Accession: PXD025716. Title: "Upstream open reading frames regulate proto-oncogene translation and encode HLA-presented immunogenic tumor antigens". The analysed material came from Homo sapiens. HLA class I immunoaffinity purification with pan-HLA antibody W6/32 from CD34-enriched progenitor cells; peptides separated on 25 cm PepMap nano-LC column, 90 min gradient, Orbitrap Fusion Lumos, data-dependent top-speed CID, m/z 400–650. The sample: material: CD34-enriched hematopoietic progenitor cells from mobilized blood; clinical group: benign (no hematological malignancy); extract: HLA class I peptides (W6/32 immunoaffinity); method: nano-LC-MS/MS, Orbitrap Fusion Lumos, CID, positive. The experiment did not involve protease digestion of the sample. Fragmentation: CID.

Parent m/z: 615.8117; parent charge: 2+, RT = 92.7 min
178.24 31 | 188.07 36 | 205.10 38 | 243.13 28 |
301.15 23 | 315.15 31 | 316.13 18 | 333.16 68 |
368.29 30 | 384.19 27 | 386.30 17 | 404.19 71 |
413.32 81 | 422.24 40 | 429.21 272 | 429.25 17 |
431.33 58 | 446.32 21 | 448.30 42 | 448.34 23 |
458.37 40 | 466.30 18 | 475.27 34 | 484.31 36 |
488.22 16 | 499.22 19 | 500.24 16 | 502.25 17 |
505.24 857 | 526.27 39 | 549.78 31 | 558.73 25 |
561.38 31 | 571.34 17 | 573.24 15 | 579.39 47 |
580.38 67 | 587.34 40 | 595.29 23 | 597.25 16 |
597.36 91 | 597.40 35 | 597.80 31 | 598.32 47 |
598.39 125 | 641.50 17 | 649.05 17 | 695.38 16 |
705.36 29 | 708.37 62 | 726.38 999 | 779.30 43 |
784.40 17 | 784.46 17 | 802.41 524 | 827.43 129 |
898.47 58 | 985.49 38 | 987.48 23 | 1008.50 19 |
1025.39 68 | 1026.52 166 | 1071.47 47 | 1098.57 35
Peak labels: y1 = 205.10, b2 = 243.13, int. TAQ = 301.15, y2-H2O = 315.15, y2-NH3 = 316.13, y2 = 333.16, y3 = 404.19, b3 = 429.21, y4-NH3 = 488.22, y4 = 505.24, b4 = 526.27, b5-H2O = 595.29, int. PSLTAQ = 598.32, y6 = 705.36, b6-H2O = 708.37, b6 = 726.38, y7-H2O = 784.40, y7 = 802.41, b7 = 827.43, b8 = 898.47, b9 = 1026.52
Interpretation: LEWPSLTAQW, very strong, 99%
Chemical formula: C59H83N13O16 | Error: +0.6 ppm | Matched intensity: 70% | Bond coverage: 7 of 9 | Protein match: Histone-binding protein RBBP4 (RBBP4, Q09028) | Species: Homo sapiens | Precursor neutral mass: 1229.609 Da